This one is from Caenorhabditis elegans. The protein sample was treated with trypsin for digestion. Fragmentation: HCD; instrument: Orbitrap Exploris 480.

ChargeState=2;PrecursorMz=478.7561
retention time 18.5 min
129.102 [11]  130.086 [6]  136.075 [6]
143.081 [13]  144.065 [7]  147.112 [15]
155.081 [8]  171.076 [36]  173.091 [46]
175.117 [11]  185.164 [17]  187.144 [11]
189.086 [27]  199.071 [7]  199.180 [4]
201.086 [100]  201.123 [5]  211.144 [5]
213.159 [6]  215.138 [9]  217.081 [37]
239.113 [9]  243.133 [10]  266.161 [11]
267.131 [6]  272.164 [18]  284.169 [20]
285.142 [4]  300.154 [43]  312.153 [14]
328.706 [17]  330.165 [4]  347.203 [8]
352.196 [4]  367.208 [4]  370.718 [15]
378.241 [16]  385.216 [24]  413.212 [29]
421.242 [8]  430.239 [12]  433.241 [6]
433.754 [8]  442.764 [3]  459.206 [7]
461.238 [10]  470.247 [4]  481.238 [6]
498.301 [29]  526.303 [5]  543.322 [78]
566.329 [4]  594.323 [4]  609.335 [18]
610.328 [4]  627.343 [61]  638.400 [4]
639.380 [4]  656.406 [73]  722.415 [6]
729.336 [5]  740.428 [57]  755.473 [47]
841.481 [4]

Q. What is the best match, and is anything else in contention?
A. N(deam)TLEITHK
P(correct): 0.99
Runners-up: none found

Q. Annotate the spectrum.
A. y1-H2O at 129.102, y1-NH3 at 130.086, y1 at 147.112, a2 at 189.086, b2-H2O at 199.071, b2 at 217.081, y2-H2O at 266.161, y2 at 284.169, b3-H2O at 312.153, b3 at 330.165, int(ITH) at 352.196, y3-H2O at 367.208, y6 2+ at 370.718, y3 at 385.216, y7 2+ at 421.242, b4 at 459.206, prec-NH3 2+ at 470.247, int(EITH) at 481.238, y4 at 498.301, y5-H2O at 609.335, y5 at 627.343, y6-H2O at 722.415, y6 at 740.428, y7 at 841.481